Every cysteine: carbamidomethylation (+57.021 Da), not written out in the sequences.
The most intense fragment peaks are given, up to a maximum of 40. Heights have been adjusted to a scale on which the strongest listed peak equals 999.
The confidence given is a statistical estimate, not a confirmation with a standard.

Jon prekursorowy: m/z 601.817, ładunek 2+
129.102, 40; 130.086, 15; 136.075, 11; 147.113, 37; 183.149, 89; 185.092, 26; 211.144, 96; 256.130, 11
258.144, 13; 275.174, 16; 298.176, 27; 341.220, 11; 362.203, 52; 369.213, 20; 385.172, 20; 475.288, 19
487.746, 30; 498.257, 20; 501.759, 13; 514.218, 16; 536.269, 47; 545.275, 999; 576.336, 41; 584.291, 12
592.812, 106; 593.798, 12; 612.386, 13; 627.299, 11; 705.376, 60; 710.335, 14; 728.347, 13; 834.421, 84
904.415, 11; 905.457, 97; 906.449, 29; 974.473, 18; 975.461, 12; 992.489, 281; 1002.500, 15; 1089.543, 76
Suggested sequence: LPSAEETLSQK [0.99]
PTMs: none
Elemental formula: C51H87N13O20
Intensity explained: 95%
What each peak is:
mz,ion
129.102,y(1)-H2O
130.086,y(1)-NH3
147.113,y(1)
183.149,a(2)
185.092,internal-PS
211.144,b(2)
256.130,internal-PSA
258.144,y(2)-NH3
275.174,y(2)
298.176,b(3)
341.220,a(4)
362.203,y(3)
369.213,b(4)
385.172,internal-PSAE
475.288,y(4)
487.746,y(9)-H2O++
498.257,b(5)
514.218,internal-PSAEE
536.269,y(10)-H2O++
545.275,y(10)++
576.336,y(5)
592.812,p-H2O++
627.299,b(6)
705.376,y(6)
710.335,b(7)-H2O
728.347,b(7)
834.421,y(7)
905.457,y(8)
974.473,y(9)-H2O
975.461,y(9)-NH3
992.489,y(9)
1089.543,y(10)

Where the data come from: Experimental condition: run type: standard. Fragmentation type: HCD. Origin: chemical peptide synthesis.